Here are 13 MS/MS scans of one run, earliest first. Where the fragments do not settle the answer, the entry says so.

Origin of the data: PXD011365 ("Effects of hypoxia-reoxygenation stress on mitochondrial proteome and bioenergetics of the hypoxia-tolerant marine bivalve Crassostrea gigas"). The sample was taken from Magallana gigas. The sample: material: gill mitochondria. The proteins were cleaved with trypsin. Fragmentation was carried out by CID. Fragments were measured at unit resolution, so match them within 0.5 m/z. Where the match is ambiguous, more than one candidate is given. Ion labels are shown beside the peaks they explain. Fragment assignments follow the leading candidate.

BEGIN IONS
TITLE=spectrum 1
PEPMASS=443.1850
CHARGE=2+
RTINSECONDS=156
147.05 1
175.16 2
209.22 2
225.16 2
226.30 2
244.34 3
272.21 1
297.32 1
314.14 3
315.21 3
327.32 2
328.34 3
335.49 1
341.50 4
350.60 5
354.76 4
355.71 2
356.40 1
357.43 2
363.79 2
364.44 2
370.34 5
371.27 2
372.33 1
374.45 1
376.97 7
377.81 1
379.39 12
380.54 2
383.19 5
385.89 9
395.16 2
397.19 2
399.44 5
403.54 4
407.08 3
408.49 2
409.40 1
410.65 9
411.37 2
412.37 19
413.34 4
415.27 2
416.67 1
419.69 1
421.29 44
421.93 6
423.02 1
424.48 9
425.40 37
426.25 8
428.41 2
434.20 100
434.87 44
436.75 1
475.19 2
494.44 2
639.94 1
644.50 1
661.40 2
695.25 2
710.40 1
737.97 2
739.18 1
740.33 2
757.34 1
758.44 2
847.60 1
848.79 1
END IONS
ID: unidentified

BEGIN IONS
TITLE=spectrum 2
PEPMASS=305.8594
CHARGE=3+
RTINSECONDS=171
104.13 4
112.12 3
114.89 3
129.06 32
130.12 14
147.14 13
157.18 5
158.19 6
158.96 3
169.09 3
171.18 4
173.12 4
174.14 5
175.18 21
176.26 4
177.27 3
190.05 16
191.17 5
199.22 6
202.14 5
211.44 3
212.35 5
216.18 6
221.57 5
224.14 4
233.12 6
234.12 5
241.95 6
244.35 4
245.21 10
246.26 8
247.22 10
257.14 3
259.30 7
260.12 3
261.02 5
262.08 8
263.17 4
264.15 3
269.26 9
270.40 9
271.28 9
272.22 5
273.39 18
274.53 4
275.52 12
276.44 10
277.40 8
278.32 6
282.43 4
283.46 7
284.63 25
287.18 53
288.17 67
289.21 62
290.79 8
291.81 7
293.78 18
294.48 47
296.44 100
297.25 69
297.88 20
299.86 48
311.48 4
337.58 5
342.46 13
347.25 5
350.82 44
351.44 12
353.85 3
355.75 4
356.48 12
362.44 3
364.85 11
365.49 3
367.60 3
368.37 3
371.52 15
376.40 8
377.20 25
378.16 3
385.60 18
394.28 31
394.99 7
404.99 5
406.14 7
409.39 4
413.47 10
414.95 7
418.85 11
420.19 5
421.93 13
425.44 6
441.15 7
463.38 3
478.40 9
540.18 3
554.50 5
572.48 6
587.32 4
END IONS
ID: no peptide assigned

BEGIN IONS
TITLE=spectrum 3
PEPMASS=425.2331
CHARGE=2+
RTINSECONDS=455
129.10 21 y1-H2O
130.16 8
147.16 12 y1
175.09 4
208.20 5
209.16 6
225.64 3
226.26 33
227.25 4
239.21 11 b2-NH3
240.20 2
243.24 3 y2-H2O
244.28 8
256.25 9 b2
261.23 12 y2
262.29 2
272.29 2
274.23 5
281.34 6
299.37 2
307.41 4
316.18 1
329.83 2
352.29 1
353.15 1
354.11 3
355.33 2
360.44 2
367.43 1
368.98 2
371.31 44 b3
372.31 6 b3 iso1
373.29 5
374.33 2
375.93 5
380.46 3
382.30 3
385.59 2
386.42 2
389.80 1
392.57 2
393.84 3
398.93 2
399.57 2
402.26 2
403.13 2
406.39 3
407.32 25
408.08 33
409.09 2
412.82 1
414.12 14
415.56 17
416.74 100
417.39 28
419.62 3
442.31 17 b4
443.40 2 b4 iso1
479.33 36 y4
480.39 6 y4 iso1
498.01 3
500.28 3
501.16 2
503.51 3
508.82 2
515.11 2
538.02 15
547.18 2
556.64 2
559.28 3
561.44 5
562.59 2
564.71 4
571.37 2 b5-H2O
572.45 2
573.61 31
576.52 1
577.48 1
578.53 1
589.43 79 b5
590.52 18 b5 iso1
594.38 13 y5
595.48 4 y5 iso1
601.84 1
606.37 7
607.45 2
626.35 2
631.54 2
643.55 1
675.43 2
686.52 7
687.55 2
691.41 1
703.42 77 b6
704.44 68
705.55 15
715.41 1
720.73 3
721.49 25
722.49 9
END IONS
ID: VRDAFNK [very likely]
Share of listed intensity explained: 38%

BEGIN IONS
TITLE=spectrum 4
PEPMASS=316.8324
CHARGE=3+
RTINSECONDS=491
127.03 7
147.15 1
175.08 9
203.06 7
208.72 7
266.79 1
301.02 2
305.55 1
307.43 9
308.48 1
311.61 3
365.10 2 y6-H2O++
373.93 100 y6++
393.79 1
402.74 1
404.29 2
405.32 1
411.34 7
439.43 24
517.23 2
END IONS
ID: NSNTKEQK [long shot]

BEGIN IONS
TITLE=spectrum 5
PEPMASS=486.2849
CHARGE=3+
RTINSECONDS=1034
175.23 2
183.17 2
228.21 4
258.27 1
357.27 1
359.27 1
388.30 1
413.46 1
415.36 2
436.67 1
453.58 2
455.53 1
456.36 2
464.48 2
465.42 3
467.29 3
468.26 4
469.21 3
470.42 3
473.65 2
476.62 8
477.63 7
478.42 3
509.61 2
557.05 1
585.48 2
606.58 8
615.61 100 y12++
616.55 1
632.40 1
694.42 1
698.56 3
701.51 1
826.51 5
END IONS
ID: VKPDKTGVVTEGVK [toss-up]

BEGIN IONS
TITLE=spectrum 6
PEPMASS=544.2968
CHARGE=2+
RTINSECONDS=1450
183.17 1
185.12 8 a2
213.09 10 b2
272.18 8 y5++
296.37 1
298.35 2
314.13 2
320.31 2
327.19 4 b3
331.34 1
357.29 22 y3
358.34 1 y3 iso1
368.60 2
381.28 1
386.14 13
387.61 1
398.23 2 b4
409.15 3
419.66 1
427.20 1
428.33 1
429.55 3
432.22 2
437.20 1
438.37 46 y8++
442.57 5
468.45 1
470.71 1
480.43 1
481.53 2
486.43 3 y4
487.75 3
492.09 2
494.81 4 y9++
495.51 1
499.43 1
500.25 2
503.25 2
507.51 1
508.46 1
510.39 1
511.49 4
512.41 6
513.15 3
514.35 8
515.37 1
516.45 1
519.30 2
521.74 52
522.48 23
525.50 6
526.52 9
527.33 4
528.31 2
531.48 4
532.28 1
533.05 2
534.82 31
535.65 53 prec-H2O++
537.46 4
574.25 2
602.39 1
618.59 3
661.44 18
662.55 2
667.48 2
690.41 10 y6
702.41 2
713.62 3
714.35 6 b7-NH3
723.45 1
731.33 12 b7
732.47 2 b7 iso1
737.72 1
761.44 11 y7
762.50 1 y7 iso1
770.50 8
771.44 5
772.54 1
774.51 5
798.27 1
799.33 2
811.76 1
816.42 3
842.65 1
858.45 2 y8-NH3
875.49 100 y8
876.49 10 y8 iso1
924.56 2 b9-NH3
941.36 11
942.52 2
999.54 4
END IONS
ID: VINAM[+15.9949]GEPIK [very likely]
Share of listed intensity explained: 51%
From protein: Mitochondrial import inner membrane translocase subunit Tim21 (CGI_10003269, K1Q484)
Position in protein: 136-145

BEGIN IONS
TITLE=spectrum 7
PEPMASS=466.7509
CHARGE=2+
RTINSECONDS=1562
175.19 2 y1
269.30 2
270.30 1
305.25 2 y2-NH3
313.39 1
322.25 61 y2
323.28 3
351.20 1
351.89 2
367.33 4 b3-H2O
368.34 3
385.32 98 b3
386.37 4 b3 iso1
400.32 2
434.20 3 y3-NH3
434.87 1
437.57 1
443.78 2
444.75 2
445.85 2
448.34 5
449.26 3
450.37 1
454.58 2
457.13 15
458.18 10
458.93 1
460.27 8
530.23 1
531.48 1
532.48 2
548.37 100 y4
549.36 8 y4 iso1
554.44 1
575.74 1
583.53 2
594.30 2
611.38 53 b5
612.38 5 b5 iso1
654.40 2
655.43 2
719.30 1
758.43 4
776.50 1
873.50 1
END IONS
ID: RIDPEFR [very likely]
Share of listed intensity explained: 80%
From protein: GDP-Man:Man(3)GlcNAc(2)-PP-Dol alpha-1,2-mannosyltransferase (A0A8W8MQP6)
Position in protein: 452-458

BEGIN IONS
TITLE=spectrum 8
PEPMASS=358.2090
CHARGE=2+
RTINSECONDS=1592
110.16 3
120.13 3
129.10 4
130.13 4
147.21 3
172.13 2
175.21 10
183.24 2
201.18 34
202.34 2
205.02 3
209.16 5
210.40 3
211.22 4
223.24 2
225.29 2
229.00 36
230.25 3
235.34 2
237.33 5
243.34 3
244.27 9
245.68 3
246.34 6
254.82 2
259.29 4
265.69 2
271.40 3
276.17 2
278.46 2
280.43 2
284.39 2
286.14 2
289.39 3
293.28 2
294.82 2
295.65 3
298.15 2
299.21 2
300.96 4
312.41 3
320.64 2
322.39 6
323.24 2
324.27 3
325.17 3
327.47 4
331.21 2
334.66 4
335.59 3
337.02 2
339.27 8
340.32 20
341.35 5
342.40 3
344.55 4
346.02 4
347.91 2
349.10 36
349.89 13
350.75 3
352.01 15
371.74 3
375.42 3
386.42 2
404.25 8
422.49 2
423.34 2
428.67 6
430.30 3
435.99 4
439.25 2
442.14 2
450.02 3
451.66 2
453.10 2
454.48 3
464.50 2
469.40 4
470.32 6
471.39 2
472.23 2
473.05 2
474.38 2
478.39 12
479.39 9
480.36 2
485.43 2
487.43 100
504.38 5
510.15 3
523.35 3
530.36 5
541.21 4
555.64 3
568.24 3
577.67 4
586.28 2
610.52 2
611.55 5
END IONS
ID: unidentified

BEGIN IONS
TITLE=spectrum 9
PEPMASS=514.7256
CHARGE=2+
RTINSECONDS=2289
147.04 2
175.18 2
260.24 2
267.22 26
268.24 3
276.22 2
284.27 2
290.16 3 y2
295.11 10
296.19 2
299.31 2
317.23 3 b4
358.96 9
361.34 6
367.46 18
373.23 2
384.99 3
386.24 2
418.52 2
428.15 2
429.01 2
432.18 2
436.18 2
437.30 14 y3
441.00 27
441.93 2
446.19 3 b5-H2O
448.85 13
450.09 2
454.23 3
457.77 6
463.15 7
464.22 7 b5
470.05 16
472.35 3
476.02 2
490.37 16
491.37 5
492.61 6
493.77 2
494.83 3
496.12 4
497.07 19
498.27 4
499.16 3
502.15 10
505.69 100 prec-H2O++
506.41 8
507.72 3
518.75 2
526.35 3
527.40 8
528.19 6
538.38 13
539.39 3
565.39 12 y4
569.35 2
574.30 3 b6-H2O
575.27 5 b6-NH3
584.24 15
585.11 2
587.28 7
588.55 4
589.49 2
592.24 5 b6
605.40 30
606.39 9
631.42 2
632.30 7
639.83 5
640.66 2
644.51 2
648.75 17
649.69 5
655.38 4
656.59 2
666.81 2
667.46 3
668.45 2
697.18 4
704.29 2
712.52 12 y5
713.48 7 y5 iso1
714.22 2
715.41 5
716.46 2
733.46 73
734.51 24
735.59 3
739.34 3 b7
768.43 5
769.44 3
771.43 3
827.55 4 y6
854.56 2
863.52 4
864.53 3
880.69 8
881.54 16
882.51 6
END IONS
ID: GGSDFQFDR [very likely]
Share of listed intensity explained: 23%
From protein: Uncharacterized protein (CGI_10023566, K1S6C4)
Position in protein: 89-97

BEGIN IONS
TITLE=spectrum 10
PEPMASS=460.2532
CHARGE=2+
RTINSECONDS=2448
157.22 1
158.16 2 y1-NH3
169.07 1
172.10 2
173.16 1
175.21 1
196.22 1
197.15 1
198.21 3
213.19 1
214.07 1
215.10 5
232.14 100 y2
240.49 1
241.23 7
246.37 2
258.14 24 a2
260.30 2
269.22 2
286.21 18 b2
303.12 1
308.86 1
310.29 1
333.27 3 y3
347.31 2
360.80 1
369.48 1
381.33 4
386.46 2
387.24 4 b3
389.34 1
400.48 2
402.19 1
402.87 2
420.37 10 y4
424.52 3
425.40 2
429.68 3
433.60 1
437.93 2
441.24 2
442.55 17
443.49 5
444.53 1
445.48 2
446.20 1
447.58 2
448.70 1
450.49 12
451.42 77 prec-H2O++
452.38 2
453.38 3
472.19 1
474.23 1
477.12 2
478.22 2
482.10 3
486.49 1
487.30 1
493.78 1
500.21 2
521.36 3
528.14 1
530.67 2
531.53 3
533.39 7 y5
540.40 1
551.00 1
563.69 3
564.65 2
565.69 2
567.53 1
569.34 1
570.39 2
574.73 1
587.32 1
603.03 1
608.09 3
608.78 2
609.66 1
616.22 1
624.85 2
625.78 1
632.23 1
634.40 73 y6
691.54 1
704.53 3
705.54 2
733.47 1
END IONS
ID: WVTLSTGR [very likely]
Share of listed intensity explained: 64%

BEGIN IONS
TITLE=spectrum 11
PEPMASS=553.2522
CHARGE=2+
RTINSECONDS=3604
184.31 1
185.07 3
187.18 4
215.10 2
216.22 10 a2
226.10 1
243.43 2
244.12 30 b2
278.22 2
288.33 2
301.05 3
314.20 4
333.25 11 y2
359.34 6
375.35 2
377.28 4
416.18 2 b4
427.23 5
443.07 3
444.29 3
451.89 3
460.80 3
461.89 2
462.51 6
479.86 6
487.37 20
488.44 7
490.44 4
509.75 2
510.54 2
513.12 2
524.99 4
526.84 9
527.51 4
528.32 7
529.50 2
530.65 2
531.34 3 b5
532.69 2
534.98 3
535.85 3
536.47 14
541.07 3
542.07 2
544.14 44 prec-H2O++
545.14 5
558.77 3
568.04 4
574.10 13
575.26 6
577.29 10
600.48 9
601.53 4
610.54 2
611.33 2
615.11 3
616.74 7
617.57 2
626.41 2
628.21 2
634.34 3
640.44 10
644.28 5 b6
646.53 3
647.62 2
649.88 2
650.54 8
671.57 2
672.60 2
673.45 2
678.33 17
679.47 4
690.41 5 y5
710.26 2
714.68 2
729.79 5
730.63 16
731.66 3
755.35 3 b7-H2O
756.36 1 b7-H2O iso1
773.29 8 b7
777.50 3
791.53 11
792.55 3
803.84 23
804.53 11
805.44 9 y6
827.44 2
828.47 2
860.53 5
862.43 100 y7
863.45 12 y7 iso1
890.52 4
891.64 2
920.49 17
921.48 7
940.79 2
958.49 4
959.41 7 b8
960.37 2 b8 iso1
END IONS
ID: GWGDDIEWK [near certain]
Share of listed intensity explained: 38%
From protein: Thioredoxin domain-containing protein 12 (A0A8W8MRQ9)
Position in protein: 27-35

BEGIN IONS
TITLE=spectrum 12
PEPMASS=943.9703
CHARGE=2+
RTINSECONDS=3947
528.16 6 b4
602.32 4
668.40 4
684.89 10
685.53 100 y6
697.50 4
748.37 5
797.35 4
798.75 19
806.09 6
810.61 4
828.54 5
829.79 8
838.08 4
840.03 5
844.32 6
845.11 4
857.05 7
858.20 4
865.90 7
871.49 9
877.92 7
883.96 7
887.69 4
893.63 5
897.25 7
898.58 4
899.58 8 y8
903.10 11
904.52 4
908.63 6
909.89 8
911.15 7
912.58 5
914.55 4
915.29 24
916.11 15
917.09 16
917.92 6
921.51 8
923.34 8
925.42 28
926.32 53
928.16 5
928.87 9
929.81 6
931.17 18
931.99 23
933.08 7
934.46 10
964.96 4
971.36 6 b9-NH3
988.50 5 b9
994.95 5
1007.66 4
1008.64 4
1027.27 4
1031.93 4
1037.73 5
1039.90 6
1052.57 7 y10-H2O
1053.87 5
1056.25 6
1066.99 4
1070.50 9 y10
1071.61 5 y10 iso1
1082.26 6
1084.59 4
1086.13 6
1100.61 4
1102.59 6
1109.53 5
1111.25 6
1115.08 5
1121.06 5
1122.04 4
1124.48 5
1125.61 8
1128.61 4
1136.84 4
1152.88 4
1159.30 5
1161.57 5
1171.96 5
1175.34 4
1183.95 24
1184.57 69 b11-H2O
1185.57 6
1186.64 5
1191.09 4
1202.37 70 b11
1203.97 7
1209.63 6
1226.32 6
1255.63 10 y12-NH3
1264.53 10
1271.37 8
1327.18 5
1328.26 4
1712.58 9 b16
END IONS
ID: [+42.0106]-AEWVSTTGNTIPDNAIR [likely]

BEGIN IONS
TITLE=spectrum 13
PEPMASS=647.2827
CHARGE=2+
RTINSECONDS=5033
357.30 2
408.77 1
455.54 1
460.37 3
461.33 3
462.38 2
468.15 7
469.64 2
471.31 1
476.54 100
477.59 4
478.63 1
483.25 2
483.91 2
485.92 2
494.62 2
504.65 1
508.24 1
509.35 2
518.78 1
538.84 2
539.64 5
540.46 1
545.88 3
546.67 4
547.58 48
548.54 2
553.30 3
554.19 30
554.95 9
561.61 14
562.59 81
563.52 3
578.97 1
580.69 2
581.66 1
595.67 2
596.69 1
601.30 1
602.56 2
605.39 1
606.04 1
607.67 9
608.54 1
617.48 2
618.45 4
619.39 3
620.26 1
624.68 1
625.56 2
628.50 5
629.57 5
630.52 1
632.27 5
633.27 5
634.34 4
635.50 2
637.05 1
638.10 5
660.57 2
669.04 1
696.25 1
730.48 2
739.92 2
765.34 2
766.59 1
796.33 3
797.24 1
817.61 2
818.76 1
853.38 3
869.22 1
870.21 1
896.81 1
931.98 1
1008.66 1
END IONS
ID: unassigned